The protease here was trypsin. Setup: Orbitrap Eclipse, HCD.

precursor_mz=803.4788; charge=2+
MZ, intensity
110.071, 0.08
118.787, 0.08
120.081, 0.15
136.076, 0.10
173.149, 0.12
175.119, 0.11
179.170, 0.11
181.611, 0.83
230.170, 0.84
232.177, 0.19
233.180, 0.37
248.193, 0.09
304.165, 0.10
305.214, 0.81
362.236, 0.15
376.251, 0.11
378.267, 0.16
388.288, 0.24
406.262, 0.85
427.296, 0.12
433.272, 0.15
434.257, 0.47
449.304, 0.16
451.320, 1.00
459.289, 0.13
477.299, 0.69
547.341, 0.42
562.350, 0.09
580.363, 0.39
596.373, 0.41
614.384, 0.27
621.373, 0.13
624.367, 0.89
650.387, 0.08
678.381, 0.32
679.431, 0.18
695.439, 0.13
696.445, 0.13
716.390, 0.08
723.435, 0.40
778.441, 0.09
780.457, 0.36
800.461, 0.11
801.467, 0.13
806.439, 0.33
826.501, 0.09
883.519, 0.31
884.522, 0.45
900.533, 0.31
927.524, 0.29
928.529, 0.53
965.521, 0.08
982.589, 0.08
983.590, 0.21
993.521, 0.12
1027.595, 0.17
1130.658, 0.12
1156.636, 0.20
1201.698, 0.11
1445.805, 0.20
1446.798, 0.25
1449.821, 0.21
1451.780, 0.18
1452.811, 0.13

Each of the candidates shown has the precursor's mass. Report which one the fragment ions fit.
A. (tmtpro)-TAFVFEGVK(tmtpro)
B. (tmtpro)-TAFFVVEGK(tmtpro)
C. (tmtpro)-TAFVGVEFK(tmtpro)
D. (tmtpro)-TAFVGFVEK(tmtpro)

Choose D, (tmtpro)-TAFVGFVEK(tmtpro). Compare the matched b and y ions: 7 for A, 5 for B, 9 for C and 12 for D.

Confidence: 99%
Annotation: imm F 120.081, int. FVG 304.165, cleaved tag 305.214, a1 378.267, b1 406.262, a2 449.304, y1 451.320, b2-H2O 459.289, b2 477.299, y2-H2O 562.350, y2 580.363, a3 596.373, b3 624.367, y3 679.431, a4 695.439, b4 723.435, b5 780.457, y4 826.501, y5 883.519, b6 927.524, y6 982.589